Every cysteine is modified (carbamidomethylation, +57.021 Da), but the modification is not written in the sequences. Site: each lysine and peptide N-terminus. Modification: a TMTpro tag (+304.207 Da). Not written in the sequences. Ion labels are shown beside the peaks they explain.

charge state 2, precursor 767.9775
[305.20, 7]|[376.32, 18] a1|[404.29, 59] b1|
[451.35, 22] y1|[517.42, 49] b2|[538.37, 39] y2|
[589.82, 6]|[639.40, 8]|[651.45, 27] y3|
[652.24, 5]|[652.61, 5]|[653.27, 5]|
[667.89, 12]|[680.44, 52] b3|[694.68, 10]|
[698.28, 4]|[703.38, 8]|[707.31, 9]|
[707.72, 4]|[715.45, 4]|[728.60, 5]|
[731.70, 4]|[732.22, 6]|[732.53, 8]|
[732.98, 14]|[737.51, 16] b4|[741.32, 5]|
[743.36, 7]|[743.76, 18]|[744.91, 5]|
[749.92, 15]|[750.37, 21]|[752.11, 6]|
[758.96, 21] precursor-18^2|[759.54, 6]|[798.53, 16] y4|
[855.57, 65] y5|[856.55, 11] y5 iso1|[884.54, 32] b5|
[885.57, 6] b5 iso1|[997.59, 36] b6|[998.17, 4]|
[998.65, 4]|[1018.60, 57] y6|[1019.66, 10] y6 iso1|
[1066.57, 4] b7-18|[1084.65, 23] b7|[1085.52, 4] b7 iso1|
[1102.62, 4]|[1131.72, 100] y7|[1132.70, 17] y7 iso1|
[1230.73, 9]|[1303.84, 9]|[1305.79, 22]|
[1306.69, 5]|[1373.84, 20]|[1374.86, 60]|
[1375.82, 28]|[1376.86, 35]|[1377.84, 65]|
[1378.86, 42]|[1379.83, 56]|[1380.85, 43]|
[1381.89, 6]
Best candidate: VLYGFLSK
Match probability: 99%
Other possibilities: none in contention
Molecular formula: C62[13C]14H121N11[15N]4O17; Error: -0.7 ppm; Order not shown by the fragments: none

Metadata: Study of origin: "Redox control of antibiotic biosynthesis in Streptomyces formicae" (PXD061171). Organism(s): Streptomyces formicae. The sample: material: whole-cell biomass; medium: SFM agar; time: 5 days growth. The proteins were cleaved with trypsin. For these measurements the instrument was Orbitrap Eclipse and fragmentation was done by CID. Fragment tolerance: 0.5 m/z.